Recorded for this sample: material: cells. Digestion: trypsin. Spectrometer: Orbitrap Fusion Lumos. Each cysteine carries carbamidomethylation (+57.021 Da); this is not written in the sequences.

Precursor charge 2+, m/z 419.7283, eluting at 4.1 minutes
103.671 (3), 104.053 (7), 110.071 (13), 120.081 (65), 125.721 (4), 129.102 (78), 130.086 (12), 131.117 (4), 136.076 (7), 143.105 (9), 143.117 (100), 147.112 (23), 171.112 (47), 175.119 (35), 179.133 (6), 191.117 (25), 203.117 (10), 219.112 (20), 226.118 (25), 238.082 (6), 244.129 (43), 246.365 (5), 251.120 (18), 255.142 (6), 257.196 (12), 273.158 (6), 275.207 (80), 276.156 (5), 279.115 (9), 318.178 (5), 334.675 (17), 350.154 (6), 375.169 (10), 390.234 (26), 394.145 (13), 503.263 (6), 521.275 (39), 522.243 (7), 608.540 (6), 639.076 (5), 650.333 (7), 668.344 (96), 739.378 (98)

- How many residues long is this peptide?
  7 residues.

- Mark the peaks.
  147.112 = y1 +K | 275.207 = y2 +K | 390.234 = y3 +D | 521.275 = y4 +M | 668.344 = y5 +F | 334.675 = y5 2+ | 739.378 = y6 +A | 171.112 = b2 +VA | 318.178 = b3 +F | 129.102 = y1-H2O | 130.086 = y1-NH3 | 257.196 = y2-H2O | 503.263 = y4-H2O | 650.333 = y5-H2O | 143.117 = a2 | 191.117 = AF-CO internal | 219.112 = AF internal | 244.129 = DK internal | 251.120 = FM-CO internal | 279.115 = FM internal | 350.154 = AFM internal | 375.169 = MDK internal | 394.145 = FMD internal | 104.053 = imm. M | 120.081 = imm. F

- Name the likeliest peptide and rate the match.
  VAFMDKK - 99%

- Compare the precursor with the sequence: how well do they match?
  The computed m/z is 419.7282; the error is therefore +0.2 ppm.

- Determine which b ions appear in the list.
  b2 and b3.

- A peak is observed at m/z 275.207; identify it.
  The signal at m/z 275.207 is annotated y2: the last 2 residues (KK), charge 1+.